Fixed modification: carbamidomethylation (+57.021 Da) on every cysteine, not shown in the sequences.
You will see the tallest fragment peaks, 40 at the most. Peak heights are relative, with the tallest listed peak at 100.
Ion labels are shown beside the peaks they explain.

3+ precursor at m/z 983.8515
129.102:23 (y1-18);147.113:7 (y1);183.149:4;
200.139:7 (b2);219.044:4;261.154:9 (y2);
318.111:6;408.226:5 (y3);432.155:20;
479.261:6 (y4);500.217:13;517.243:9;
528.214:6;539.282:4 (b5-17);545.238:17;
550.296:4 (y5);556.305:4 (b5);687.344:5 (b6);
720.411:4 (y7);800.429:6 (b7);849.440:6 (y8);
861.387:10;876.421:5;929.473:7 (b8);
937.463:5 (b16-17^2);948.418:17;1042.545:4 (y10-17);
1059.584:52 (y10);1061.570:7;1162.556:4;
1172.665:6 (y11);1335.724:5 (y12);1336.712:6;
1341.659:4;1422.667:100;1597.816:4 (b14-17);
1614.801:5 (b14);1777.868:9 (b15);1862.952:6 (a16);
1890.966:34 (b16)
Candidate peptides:
* KAENLMLEKGENKEYLPIEGLAAFNK - 99%
Modified residues: none
Elemental formula: C132H213N33O41S
Mass error: +0.3 ppm
Backbone bonds with an ion: 15 of 25
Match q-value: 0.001
From protein: aspartate transaminase (LOC100831644, I1IDH8)

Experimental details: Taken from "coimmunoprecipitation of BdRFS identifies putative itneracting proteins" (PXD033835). The biological source of the sample is Brachypodium distachyon. Conditions of this sample: material: leaf; health: healthy; extract: co-immunoprecipitation eluate, in-gel trypsin digest. The sample was digested using trypsin. Spectrometer: Q Exactive HF. Charge deconvolution was applied to those fragments whose charge was readable.